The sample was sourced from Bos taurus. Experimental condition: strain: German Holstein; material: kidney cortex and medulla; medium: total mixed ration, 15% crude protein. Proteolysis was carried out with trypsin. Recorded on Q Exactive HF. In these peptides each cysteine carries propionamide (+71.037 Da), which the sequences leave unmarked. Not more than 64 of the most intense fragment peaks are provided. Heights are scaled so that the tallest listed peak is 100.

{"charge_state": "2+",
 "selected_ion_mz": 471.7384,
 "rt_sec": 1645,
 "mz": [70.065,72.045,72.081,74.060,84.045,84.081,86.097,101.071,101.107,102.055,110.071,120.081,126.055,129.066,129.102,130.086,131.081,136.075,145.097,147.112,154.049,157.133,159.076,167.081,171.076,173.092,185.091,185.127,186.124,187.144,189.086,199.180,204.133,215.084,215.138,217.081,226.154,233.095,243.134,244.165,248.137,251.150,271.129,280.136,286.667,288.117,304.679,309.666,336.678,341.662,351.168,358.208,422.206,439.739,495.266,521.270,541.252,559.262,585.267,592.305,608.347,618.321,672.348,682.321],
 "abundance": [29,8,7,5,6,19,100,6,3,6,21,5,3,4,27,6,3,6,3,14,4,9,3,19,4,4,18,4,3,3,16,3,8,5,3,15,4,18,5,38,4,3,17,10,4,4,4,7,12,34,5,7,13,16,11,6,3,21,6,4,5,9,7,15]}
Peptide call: (+27.99)-EILHAM(+15.99)GK, probability 0.85; something else, probability 0.15
Chemical formula: C40H67N11O13S
Precursor error: -1.9 ppm
Cleavages seen: 6 of 7
Organism: Bos taurus
Precursor neutral mass: 941.462 Da
Residues whose order the peaks leave open: E1-I2
Annotated peaks: 86.10: immonium L/I, 129.10: y1-H2O, 110.07: immonium H, 559.26: y5, 84.08: immonium K-NH3, 271.13: b2, 439.74: precursor-CH4SO++, 147.11: y1, 422.21: y4, 336.68: y6++, 495.27: y5-CH4SO, 280.14: y5++, 204.13: y2, 358.21: y4-CH4SO, 672.35: y6, 521.27: b4, 84.05: immonium E-H2O, 102.06: immonium E, 130.09: y1-NH3, 608.35: y6-CH4SO, 243.13: a2, 351.17: y3, 304.68: y6-CH4SO++, 248.14: y5-CH4SO++, 592.31: b5, 186.12: y2-H2O, 101.11: immonium K